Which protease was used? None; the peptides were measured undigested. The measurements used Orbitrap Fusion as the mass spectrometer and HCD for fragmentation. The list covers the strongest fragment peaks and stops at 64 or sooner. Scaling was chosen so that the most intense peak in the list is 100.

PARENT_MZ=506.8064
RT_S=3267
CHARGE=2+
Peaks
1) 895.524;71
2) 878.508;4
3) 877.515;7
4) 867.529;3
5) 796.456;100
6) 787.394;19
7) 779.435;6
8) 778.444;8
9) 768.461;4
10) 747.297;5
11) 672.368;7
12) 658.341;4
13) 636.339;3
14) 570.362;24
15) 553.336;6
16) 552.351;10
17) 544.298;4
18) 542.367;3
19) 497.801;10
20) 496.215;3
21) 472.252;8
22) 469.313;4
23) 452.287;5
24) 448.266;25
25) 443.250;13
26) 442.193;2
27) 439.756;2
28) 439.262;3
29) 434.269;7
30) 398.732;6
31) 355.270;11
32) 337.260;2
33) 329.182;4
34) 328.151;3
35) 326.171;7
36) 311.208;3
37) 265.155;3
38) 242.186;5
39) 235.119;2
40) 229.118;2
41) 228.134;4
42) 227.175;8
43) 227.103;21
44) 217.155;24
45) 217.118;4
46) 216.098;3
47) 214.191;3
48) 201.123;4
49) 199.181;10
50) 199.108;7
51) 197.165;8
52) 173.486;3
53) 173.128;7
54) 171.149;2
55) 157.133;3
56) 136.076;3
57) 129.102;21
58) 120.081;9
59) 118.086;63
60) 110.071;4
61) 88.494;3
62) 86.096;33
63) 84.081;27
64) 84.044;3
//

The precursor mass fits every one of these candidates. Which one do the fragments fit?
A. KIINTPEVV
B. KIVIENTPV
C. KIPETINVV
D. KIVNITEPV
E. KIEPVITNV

The answer is A. Matching the b and y ions to the spectrum gives 13 for A, 5 for B, 7 for C, 5 for D and 4 for E.

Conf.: 99%
Labelled peaks: {"y(1)+": 118.086, "y(2)+": 217.155, "y(4)+": 443.250, "y(5)+": 544.298, "y(6)+": 658.341, "b(2)+": 242.186, "b(3)+": 355.270, "b(4)+": 469.313, "b(5)+": 570.362, "b(7)+": 796.456, "b(7)++": 398.732, "b(8)+": 895.524, "b(8)++": 448.266, "b(3)-H2O+": 337.260, "b(4)-NH3+": 452.287, "b(5)-H2O+": 552.351, "b(5)-NH3+": 553.336, "b(7)-H2O+": 778.444, "b(7)-NH3+": 779.435, "b(8)-H2O+": 877.515, "b(8)-H2O++": 439.262, "b(8)-NH3++": 439.756, "a(2)+": 214.191, "a(5)+": 542.367, "a(7)+": 768.461, "a(8)+": 867.529, "prec-H2O++": 497.801, "int. TP": 199.108, "int. II-CO": 199.181, "int. EV-CO": 201.123, "int. NT": 216.098, "int. PE": 227.103, "int. II": 227.175, "int. IN": 228.134, "int. EV": 229.118, "int. PEV": 326.171, "int. TPE": 328.151, "int. INT": 329.182, "int. NTPE": 442.193, "E-H2O immonium": 84.044, "K-NH3 immonium": 84.081, "L/I immonium": 86.096}